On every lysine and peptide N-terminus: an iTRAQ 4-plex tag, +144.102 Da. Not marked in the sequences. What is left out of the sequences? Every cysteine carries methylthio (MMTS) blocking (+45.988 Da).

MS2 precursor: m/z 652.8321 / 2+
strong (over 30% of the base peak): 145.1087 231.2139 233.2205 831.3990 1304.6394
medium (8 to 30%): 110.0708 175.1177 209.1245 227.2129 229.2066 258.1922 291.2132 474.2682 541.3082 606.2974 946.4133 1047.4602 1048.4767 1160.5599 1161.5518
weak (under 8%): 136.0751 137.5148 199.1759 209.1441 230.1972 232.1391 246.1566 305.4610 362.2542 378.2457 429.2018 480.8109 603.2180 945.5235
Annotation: y1 +R (175.1177), y2 +G (232.1391), y7 (831.3990), y8 +N(+0.98) (946.4133), y9 +T (1047.4602), b1 +L (258.1922), b3 +TN(+0.98) (474.2682), a1 (230.1972), immonium H (110.0708), whole tag (145.1087)
Putative peptide: LTN(+0.98)SLMMHGR
P(correct): 99%
Mods: deamidation on N3
Elemental formula: C51[13C]3H93N16[15N]O16S2
Theoretical neutral mass: 1303.6499 Da
Precursor mass error: -0.2 ppm
Explained intensity: 28%
Cleavages seen: 5 of 9
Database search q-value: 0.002
Neutral mass: 1303.650 Da

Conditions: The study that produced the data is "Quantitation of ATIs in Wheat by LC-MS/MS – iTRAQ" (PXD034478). Species in the dataset: Triticum aestivum and Triticum turgidum subsp. durum. Experimental condition: material: wholemeal flour (grain); extract: total extractable protein (50% 1-propanol, Tris-HCl, DTT), tryptic peptides; itraq mix: control cultivar (114, 116) and ATI-silenced line (115, 117). The protease here was trypsin. The instrument in this experiment was Q Exactive HF.